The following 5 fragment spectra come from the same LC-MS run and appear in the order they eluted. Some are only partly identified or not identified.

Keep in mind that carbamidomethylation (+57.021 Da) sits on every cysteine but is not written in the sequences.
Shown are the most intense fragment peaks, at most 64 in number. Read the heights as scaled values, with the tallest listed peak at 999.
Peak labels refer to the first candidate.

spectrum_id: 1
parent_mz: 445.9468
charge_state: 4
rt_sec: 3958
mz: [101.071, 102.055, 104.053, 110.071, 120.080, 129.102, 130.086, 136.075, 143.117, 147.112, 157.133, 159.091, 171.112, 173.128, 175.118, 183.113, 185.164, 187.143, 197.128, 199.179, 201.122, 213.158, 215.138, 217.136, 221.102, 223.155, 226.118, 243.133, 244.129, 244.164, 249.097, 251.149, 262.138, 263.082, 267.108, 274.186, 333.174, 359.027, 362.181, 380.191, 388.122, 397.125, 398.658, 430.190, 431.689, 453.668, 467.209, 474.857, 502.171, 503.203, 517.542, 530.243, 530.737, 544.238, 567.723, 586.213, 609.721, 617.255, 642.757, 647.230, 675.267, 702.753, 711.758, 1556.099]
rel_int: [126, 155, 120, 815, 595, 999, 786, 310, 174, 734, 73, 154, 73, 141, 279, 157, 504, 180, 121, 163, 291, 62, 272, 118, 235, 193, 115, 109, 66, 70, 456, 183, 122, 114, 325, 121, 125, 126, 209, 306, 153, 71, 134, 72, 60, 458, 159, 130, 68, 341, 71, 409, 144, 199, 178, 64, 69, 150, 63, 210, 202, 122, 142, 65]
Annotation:
y1 147.11
y2 262.14
y3 333.17
b2 213.16
b8++ 503.20
b10++ 617.26
y1-H2O 129.10
y1-NH3 130.09
y2-H2O 244.13
y4-NH3 430.19
y10-H2O++ 586.21
y11-H2O++ 642.76
a2 185.16
internal IEH-H2O 362.18
internal IEH 380.19
E immonium 102.06
M immonium 104.05
H immonium 110.07
Call: VIEHIMEDLDTNADK with a calcium ion in place of two protons (+37.947 Da) (unlocalised)
Estimated confidence: 40%

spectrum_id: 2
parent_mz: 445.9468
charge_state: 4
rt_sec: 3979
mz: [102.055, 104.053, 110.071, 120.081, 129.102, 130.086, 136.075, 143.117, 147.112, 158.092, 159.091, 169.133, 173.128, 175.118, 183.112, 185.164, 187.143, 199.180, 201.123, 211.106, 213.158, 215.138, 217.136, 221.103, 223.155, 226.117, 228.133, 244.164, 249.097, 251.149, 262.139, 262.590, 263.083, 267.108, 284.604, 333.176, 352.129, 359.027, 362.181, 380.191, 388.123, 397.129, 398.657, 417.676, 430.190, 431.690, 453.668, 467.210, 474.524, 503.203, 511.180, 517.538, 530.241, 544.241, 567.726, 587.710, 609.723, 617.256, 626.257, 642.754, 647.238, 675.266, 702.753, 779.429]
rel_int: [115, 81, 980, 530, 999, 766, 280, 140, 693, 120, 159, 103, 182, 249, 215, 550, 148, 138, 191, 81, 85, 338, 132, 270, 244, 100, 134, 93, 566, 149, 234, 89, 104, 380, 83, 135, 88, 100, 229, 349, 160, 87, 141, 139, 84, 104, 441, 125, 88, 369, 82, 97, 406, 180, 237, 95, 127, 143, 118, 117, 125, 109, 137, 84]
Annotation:
y1 147.11
y2 262.14
y3 333.18
b2 213.16
b8++ 503.20
b10++ 617.26
y1-H2O 129.10
y1-NH3 130.09
y4-NH3 430.19
y11-H2O++ 642.75
a2 185.16
internal IEH-H2O 362.18
internal IEH 380.19
E immonium 102.06
M immonium 104.05
H immonium 110.07
Call: VIEHIMEDLDTNADK with a calcium ion in place of two protons (+37.947 Da) (unlocalised)
Estimated confidence: 40%

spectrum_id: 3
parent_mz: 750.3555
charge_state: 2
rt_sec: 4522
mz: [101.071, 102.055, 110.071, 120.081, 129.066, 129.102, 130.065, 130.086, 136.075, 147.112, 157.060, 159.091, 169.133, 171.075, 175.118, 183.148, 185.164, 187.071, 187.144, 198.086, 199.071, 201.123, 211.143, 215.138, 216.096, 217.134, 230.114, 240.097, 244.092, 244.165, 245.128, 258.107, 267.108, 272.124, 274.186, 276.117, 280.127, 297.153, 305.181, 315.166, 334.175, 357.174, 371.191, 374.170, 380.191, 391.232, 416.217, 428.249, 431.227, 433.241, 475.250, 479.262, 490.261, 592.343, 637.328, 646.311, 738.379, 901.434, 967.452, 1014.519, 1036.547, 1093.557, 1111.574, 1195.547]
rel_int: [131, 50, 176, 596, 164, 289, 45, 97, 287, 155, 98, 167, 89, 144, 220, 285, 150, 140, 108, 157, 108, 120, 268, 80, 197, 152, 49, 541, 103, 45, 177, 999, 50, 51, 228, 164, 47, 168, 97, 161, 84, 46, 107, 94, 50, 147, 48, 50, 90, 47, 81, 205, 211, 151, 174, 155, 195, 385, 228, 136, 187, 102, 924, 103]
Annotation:
b4 479.26
b5 592.34
b8 967.45
b10 1195.55
y2-NH3 187.07
a2 185.16
E immonium 102.06
H immonium 110.07
Call: VIEHIMEDLDTNA
Estimated confidence: 60%

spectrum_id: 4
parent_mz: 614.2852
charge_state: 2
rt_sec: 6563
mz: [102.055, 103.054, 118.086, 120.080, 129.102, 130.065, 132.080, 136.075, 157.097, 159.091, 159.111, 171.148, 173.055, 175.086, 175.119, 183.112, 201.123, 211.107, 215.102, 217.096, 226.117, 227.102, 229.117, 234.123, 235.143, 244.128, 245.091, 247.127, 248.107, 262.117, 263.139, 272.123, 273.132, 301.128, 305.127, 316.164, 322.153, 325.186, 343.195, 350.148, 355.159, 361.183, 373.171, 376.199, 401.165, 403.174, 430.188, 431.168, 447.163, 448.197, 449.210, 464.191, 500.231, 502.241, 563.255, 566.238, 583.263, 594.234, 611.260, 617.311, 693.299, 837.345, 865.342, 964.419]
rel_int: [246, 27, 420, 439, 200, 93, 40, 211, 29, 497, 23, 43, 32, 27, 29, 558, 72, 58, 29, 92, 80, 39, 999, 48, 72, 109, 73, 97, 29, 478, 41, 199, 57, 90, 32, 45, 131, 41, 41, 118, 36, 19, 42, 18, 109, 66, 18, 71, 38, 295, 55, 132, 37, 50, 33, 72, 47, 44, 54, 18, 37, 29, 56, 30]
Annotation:
y1 118.09
y2 247.13
y6 617.31
b2 262.12
b3 448.20
b4 611.26
y2-H2O 229.12
y5-H2O 500.23
b2-NH3 245.09
b3-H2O 430.19
b3-NH3 431.17
b4-NH3 594.23
b5-NH3 693.30
b7-NH3 865.34
b8-NH3 964.42
a2 234.12
a4 583.26
internal GV-CO 129.10
internal GV 157.10
internal DG 173.06
internal VD 215.10
internal YV-CO 235.14
internal YV 263.14
internal VDG 272.12
internal NW-CO 273.13
internal NW 301.13
internal WY-CO 322.15
internal WY 350.15
internal DGVE 401.17
internal NWY 464.19
E immonium 102.06
F immonium 120.08
Y immonium 136.08
W immonium 159.09
Call: FNWYVDGVEV
Estimated confidence: 99%

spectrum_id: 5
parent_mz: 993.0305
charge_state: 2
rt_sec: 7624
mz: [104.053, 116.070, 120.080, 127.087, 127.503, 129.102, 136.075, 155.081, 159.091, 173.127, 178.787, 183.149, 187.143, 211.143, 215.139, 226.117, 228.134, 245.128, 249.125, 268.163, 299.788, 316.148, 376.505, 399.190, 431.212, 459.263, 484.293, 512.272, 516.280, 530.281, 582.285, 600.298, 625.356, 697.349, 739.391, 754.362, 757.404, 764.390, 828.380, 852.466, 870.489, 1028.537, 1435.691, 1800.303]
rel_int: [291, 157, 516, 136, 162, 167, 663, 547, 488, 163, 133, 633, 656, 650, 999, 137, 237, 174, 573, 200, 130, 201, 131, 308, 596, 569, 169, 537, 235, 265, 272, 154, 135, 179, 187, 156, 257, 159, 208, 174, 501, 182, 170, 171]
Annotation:
y2 249.13
y4 459.26
y5 516.28
b2 215.14
b4 431.21
b5 530.28
b7 757.40
b8 870.49
b5-H2O 512.27
b6-H2O 625.36
b7-H2O 739.39
b8-H2O 852.47
a2 187.14
internal GP-CO 127.09
internal GP 155.08
internal PL-CO 183.15
internal PL 211.14
internal IN 228.13
internal LGP 268.16
internal TDV 316.15
M immonium 104.05
Call: TITDVINIGIGGSDLGPLMV
Estimated confidence: 90%

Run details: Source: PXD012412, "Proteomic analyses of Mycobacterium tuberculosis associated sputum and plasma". The study's record names Mycobacterium tuberculosis and Homo sapiens. Sample conditions: extract: FASP tryptic digest. Protein cleavage by trypsin. Instrument: Q Exactive; fragmentation: HCD.